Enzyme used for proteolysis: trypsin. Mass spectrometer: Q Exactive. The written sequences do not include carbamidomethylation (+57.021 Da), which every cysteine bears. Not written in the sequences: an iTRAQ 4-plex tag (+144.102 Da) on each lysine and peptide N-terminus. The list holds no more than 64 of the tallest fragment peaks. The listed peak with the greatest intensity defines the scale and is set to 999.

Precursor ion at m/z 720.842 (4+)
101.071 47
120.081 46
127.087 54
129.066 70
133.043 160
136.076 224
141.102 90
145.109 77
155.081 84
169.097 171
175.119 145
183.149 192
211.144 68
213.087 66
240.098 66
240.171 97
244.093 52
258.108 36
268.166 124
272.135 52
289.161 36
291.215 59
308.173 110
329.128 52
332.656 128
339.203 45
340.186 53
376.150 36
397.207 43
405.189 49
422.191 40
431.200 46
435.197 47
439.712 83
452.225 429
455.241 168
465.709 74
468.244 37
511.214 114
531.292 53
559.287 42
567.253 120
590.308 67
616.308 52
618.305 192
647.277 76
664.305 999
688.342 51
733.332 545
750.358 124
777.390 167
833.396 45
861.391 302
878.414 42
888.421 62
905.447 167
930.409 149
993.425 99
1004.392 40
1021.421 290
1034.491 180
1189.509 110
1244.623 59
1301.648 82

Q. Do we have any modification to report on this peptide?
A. Modifications to report: none.

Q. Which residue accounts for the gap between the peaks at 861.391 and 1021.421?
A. Difference 160.030, in line with cysteine (C) with carbamidomethylation (residue mass 160.031).

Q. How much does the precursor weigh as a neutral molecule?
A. Multiplying (m/z − 1.00728) by 4 gives a neutral mass of 2879.339 Da.

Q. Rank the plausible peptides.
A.
1. YFYDQCPAVAGYGPIEQLPDYNR | 99%

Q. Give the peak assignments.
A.
immonium Q	101.071
immonium F	120.081
GP-CO internal	127.087
AG internal	129.066
immonium C(cam)	133.043
immonium Y	136.076
PA-CO internal	141.102
intact tag	145.109
GP internal	155.081
PA internal	169.097
y1	175.119
PI-CO internal	183.149
PI internal	211.144
PD internal	213.087
EQ-H2O internal	240.098
DQ internal	244.093
EQ internal	258.108
PAV internal	268.166
y2-NH3	272.135
y2	289.161
b1	308.173
CPA internal	329.128
y5 2+	332.656
QLP internal	339.203
PIE internal	340.186
PDY internal	376.150
GPIE internal	397.207
y3-NH3	435.197
y3	452.225
b2	455.241
PIEQ internal	468.244
PAVAGY internal	559.287
y4	567.253
a3	590.308
b3	618.305
y5-NH3	647.277
y5	664.305
b4	733.332
y6	777.390
a5	833.396
b5	861.391
y7-NH3	888.421
y7	905.447
a6	993.425
b6-NH3	1004.392
b6	1021.421
y8	1034.491
b8	1189.509
y10	1244.623
y11	1301.648

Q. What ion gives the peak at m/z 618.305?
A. m/z 618.305 is b3: the first 3 residues (YFY), charge 1+.

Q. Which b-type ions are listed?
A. b1, b2, b3, b4, b5, b6 and b8.

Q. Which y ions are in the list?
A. y1, y2, y3, y4, y5, y6, y7, y8, y10 and y11.

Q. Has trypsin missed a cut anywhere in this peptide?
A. No, none.